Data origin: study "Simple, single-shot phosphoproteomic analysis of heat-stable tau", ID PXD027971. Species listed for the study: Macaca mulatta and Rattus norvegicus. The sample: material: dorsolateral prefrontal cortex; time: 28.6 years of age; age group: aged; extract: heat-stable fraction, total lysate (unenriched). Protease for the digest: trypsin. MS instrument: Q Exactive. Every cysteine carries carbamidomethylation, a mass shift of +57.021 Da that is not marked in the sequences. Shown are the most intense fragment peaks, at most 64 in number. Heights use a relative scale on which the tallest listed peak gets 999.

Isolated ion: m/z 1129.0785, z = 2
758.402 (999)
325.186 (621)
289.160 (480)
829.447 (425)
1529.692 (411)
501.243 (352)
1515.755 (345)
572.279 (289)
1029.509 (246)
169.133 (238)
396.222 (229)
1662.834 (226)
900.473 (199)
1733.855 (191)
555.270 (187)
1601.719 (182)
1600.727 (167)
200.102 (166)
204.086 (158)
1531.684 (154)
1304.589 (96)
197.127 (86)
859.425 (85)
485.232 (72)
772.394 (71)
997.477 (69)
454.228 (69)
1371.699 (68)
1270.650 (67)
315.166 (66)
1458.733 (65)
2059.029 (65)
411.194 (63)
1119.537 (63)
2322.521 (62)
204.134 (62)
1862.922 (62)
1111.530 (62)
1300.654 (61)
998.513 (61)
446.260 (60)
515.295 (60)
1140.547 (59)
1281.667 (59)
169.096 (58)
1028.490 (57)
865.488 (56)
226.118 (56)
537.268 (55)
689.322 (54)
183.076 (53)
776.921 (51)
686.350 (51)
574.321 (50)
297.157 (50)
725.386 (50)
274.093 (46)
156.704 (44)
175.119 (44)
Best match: AQPVQAFGSTLQEAAPSQLEGK (99%)
Error: +1.7 ppm
Cleavages seen: 16 of 21
Residues the ladder does not order: A1-Q2, L11-Q12, P16-S17, L19-E20, G21-K22
Fragment annotation:
758.402 (999) y7
325.186 (621) int. QPV
289.160 (480) unknown
829.447 (425) y8
1529.692 (411) unknown
501.243 (352) unknown
1515.755 (345) y15
572.279 (289) unknown
1029.509 (246) y10
169.133 (238) int. PV-CO
396.222 (229) b4
1662.834 (226) y16
900.473 (199) y9
1733.855 (191) y17
555.270 (187) int. PSQLE
1601.719 (182) unknown
1600.727 (167) unknown
200.102 (166) b2
204.086 (158) unknown
1531.684 (154) unknown
1304.589 (96) unknown
197.127 (86) int. PV
859.425 (85) unknown
485.232 (72) unknown
772.394 (71) unknown
997.477 (69) unknown
454.228 (69) unknown
1371.699 (68) y13
1270.650 (67) y12
315.166 (66) y3-H2O
1458.733 (65) y14
2059.029 (65) unknown
411.194 (63) unknown
1119.537 (63) unknown
2322.521 (62) unknown
204.134 (62) y2
1862.922 (62) unknown
1111.530 (62) unknown
1300.654 (61) unknown
998.513 (61) unknown
446.260 (60) y4
515.295 (60) unknown
1140.547 (59) y11-NH3
1281.667 (59) unknown
169.096 (58) int. AP
1028.490 (57) unknown
865.488 (56) unknown
226.118 (56) int. QP
537.268 (55) unknown
689.322 (54) unknown
183.076 (53) b2-NH3
776.921 (51) unknown
686.350 (51) y13^2
574.321 (50) y5
297.157 (50) b3
725.386 (50) unknown
274.093 (46) unknown
156.704 (44) unknown
175.119 (44) unknown
Apparently also in the isolation window: VEQQLSDLDTPVQETVAPQGQDMTSIAPDNR/3 at m/z 1128.21, with 175.119: y1 | 289.160: y2 | 485.232: b4 | 501.243: y4 | 572.279: y5 | 772.394: y7 | 1028.490: b9 | 1304.589: y12 | 1529.692: y14 | 1600.727: y15